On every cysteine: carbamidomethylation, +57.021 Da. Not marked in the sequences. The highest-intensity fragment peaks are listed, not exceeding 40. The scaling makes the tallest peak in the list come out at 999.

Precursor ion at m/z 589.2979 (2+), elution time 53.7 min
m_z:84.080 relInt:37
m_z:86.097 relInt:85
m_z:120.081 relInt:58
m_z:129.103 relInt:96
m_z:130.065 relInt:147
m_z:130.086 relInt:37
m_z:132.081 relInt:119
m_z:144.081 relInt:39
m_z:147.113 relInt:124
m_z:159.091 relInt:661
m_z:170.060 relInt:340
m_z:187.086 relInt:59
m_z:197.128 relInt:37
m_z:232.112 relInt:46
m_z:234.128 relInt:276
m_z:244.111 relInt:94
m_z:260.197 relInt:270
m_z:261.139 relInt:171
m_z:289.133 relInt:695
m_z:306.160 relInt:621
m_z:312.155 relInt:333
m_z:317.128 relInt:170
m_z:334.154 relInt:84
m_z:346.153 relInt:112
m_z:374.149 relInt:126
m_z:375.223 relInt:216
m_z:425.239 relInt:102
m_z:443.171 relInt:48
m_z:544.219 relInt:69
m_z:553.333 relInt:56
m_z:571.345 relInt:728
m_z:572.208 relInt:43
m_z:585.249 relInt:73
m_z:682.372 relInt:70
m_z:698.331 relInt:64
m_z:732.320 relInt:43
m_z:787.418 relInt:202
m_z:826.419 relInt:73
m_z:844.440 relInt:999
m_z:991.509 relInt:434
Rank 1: WFGSEPVDLK [0.99]
Modified residues: none; Formula: C56H80N12O16; Monoisotopic mass: 1176.5815 Da; Mass error: -0.2 ppm; Explained intensity: 65%; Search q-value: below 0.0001; Specificity: one end was not made by the enzyme; Order taken from the database: S4-E5, P6-V7
Annotation: 84.080 is imm. K-NH3 | 86.097 is imm. L/I | 120.081 is imm. F | 129.103 is y1-H2O | 130.086 is y1-NH3 | 147.113 is y1 | 159.091 is imm. W | 197.128 is internal PV | 260.197 is y2 | 306.160 is a2 | 312.155 is internal PVD | 334.154 is b2 | 375.223 is y3 | 425.239 is internal PVDL | 553.333 is y5-H2O | 571.345 is y5 | 682.372 is y6-H2O | 787.418 is y7 | 844.440 is y8 | 991.509 is y9

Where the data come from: Sample from Sordaria macrospora. Sample details: strain: R19027 (wild type); genotype: wild type; genome: PRJNA391581; material: mycelium; time: 7 days; medium: BMM liquid medium; method: trypsin digestion, pH 8. Digestion protease: trypsin.